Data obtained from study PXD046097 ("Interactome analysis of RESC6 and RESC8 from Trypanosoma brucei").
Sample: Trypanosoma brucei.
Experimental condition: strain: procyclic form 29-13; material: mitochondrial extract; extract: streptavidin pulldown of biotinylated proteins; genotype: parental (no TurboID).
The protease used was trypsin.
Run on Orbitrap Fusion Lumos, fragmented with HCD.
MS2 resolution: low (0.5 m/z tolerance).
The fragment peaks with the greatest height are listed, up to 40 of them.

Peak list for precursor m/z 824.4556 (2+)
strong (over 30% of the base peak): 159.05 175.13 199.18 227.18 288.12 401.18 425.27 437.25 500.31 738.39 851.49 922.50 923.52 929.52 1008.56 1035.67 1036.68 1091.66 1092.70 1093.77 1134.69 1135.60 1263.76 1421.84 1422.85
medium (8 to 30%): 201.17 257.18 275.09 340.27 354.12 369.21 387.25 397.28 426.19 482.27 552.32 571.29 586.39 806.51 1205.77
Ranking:
* LISAEVLAIGEDYVR (confident, 99%)
Error: +5.3 ppm
Share of listed intensity explained: 55%
Source protein: Fibronectin type-III domain-containing protein (Tb09.160.0650, Q38FX4)
Taxon: Trypanosoma brucei
Order not shown by the fragments: S3-A4, G10-E11, Y13-V14
Fragment matches: 175.13: y1 | 199.18: a2 | 227.18: b2 | 257.18: y2-NH3 | 437.25: y3 | 552.32: y4 | 738.39: y6 | 851.49: y7 | 922.50: y8 | 923.52: y8+i | 1035.67: y9 | 1036.68: y9+i | 1134.69: y10 | 1135.60: y10+i | 1263.76: y11 | 1421.84: y13 | 1422.85: y13+i